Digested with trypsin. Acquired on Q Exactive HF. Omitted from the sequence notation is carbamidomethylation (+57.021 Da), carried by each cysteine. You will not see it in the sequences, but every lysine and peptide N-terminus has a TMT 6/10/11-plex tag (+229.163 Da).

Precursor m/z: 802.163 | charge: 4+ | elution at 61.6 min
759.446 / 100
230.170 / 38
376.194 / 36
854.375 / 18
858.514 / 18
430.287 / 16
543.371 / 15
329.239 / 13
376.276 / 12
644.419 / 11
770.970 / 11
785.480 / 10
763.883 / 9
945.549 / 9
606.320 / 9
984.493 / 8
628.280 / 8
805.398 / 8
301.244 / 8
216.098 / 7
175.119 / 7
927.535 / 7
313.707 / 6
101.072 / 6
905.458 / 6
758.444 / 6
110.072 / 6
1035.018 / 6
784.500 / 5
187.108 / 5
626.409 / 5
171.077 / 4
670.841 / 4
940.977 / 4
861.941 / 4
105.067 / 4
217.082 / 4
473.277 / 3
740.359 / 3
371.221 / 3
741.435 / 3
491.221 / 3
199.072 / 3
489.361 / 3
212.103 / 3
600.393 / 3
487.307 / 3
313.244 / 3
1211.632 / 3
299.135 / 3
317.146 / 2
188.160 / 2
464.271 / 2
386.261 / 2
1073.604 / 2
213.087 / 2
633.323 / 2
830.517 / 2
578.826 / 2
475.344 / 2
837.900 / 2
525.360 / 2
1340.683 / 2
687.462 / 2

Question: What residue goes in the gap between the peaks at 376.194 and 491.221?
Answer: Delta = 115.027; match: aspartate (D) (residue mass 115.027).

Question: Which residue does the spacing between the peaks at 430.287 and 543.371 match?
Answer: The gap equals 113.084 and corresponds to leucine or isoleucine (L/I), which has a residue mass of 113.084.

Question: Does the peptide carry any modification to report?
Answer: The answer is yes: oxidation on M14.

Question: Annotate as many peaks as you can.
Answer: y1 +R (175.119) | y4 +GGS (376.194) | y5 +D (491.221) | y6 +H (628.280) | y8 +PE (854.375) | y9 +K (1211.632) | y9^2+ (606.320) | y10 +E (1340.683) | y10^2+ (670.841) | y11^2+ +W (763.883) | b1 +V (329.239) | b2 +T (430.287) | b3 +L (543.371) | b4 +T (644.419) | b5 +D (759.446) | b6 +V (858.514) | b7 +S (945.549) | b8 +Q (1073.604) | b3-18 (525.360) | b4-18 (626.409) | b5-18 (741.435) | b7-18 (927.535) | a1 (301.244) | a6 (830.517) | VS internal (187.108) | TD-18 internal (199.072) | SQ internal (216.098) | TD internal (217.082) | SQT-18 internal (299.135) | SQT internal (317.146) | EK internal (487.307) | Imm-Q (101.072) | Imm-H (110.072) | cleaved tag (230.170)

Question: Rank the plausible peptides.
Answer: VTLTDVSQTSASLM[+15.9949]WEKPEHDGGSR
Confidence: 99%

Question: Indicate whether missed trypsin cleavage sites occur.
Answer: No site was missed.

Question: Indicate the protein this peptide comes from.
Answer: Titin (Ttn, A2ASS6), residues 26008 to 26032.